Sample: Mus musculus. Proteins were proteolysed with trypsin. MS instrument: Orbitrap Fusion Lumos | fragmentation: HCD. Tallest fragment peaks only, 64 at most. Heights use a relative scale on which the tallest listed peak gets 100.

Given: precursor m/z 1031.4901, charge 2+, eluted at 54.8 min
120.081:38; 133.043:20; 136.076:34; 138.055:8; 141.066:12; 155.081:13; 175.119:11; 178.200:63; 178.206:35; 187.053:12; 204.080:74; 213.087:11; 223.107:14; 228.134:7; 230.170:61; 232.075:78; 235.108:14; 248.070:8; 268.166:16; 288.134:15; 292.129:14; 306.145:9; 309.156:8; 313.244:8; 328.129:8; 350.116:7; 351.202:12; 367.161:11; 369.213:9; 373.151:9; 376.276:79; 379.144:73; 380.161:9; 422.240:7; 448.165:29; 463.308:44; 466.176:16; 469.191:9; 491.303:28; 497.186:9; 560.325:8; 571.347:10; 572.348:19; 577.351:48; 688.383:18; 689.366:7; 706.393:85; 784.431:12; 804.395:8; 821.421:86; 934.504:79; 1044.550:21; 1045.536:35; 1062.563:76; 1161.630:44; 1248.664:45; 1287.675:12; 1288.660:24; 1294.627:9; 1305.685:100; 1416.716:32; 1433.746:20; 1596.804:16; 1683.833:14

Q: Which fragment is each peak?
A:
imm(F): 120.081
a1: 133.043
imm(Y): 136.076
a2: 204.080
int. VQ: 228.134
whole tag: 230.170
b2: 232.075
int. FS: 235.108
int. AFS-H2O: 288.134
int. YQ: 292.129
int. AFS: 306.145
y1: 376.276
b3: 379.144
b4-H2O: 448.165
y2: 463.308
b4: 466.176
y3-NH3: 560.325
y3: 577.351
y4-H2O: 688.383
y4-NH3: 689.366
y4: 706.393
y5-NH3: 804.395
y5: 821.421
y6: 934.504
y7-H2O: 1044.550
y7-NH3: 1045.536
y7: 1062.563
y8: 1161.630
y9: 1248.664
y10-H2O: 1287.675
y10-NH3: 1288.660
y10: 1305.685
y11-NH3: 1416.716
y11: 1433.746
y12: 1596.804
y13: 1683.833

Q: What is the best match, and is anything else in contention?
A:
1) C[Carbamidomethyl]AFSYQGSVQLDENSK[TMT6plex] 99%

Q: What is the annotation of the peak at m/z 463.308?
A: For m/z 463.308, the assignment is y2: the last 2 residues (SK), charge 1+.

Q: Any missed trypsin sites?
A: None present.

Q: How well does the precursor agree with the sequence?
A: Theoretical m/z 1031.4911; mass error -1.0 ppm.